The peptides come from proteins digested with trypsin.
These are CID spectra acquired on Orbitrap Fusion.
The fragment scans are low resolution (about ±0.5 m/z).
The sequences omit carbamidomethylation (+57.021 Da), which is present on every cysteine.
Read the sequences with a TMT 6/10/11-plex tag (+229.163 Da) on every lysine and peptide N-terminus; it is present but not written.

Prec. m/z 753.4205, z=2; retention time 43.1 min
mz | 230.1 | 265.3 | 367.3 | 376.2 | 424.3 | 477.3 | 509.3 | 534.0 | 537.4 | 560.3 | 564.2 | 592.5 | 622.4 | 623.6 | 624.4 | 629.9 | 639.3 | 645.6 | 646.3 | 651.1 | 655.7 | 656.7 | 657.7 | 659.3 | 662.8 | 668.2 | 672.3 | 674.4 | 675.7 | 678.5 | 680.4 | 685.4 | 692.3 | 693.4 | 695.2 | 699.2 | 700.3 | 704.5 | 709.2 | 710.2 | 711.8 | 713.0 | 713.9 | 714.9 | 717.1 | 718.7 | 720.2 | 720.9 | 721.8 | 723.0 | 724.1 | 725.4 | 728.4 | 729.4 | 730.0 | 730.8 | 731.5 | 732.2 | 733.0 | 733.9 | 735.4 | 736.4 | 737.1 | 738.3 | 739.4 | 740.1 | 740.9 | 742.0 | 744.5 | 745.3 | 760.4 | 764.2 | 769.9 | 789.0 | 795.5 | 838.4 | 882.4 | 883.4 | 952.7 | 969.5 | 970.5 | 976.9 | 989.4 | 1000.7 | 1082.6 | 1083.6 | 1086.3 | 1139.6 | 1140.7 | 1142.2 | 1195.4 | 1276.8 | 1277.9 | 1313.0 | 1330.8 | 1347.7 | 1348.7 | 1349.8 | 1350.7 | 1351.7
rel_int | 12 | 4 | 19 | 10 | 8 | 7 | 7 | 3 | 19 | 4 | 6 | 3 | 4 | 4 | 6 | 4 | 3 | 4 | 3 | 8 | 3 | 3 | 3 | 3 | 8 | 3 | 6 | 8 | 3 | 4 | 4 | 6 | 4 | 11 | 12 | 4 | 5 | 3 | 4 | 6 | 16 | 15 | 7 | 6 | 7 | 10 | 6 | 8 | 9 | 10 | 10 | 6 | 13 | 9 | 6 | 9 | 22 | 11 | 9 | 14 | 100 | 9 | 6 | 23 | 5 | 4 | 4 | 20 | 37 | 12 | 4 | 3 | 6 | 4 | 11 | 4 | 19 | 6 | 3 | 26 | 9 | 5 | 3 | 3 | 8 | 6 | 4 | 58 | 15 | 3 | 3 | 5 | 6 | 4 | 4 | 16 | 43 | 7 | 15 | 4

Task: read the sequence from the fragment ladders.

Precursor (2+) at m/z 753.4205: neutral mass 1504.826 Da.

With water plus a proton (19.018) as the starting point, the y ladder from the C-terminus reads:
y1 376.2: +357.2 = K(+229.16)
y2 477.3: +101.1 = T
y? 738.3: +261.0 = a mass that would fit C(+57.02) + T, or F + N, or M(+15.99) + N
y? 795.5: +57.2 = G
y? 882.4: +86.9 = S
y? 969.5: +87.1 = S
y? 1082.6: +113.1 = L/I
y? 1139.6: +57.0 = G
From the last y ion up to MH+: 366.2 = H with the terminal +229.16

b series (read from the N-terminus; start 1.007, a proton):
b1 367.3: +366.3 = H with the terminal +229.16
b2 424.3: +57.0 = G
b3 537.4: +113.1 = L/I
b4 624.4: +87.0 = S

Putting the steps together: HGLSSG{261.0}TK. This is not a full sequence. I and L are not distinguished.

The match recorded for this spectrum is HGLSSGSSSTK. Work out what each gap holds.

261.0: SSS, 261.096 by calculation
The whole peptide comes to 1504.825 Da, against 1504.826 measured.

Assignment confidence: secure
Peak annotations:
y10+ 1139.6
p-H2O++ 744.5
y8+ 969.5
y5+ 738.3
b1+ 367.3
b3+ 537.4
y7+ 882.4
y10+ isotope 1140.7
b5-H2O+ 693.4
y6+ 795.5
y1+ 376.2
y8+ isotope 970.5
b2+ 424.3
y9+ 1082.6
a3+ 509.3
y2+ 477.3
b4+ 624.4
y9+ isotope 1083.6
y7+ isotope 883.4
y5+ isotope 739.4